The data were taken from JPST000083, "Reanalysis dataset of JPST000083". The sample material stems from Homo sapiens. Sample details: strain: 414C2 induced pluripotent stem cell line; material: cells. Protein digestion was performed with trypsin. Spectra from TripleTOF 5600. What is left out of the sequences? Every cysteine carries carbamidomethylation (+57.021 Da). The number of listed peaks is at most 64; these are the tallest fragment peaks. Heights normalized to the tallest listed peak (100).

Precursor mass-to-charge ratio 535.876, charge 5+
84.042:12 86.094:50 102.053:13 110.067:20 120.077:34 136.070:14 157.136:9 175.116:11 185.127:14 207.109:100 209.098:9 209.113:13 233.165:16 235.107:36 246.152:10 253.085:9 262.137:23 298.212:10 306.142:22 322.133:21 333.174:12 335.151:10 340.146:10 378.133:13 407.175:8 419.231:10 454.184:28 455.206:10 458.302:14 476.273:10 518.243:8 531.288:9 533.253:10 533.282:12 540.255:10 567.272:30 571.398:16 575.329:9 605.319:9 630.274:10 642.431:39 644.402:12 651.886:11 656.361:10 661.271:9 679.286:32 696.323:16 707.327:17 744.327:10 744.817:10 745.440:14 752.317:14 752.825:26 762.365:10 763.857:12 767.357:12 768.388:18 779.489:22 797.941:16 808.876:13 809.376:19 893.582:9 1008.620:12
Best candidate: HAMNLEAVNTYEGTHDIHALILGR - 90%
Modifications: none
Calculated mass: 2674.3286 Da
Bond coverage: 10 of 23
From protein: Glutaryl-CoA dehydrogenase, mitochondrial (GCDH, Q92947)
Protein positions: 403-426
Observed mass: 2674.344 Da
Residues whose order the peaks leave open: H1-M3, V8-I17, I21-G23
Fragment annotation: {"86.094": "immonium L/I", "175.116": "y1", "298.212": "internal ALI", "322.133": "b3-H2O", "340.146": "b3", "454.184": "b4", "458.302": "y4", "567.272": "b5", "571.398": "y5", "642.431": "y6", "679.286": "b6-NH3", "696.323": "b6", "767.357": "b7", "779.489": "y7"}